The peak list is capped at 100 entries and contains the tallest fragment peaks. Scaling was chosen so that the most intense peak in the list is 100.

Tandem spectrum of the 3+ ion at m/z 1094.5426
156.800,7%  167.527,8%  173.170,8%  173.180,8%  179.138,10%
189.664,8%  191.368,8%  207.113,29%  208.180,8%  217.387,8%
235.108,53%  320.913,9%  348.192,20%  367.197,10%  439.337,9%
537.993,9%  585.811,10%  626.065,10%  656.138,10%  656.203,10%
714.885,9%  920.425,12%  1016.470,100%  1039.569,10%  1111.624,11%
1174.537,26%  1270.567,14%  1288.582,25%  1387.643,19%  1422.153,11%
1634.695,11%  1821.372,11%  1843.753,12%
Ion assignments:
207.11: a2
235.11: b2
348.19: b3
367.20: y3
1016.47: y10
1174.54: y12
1270.57: y13-H2O
1288.58: y13
1387.64: y14
Hits:
1) AYLYDNKKPEAAAQFALVNGTPGGTSSYGYK, 60%
2) something unlisted, 40%

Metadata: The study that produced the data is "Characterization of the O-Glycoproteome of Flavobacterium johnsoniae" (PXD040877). The origin of the sample is Flavobacterium johnsoniae UW101. Sample details: strain: UW101; extract: SDS-PAGE gel bands, trypsin digest. Peptides were produced with trypsin as the protease. Run on Orbitrap Fusion Lumos.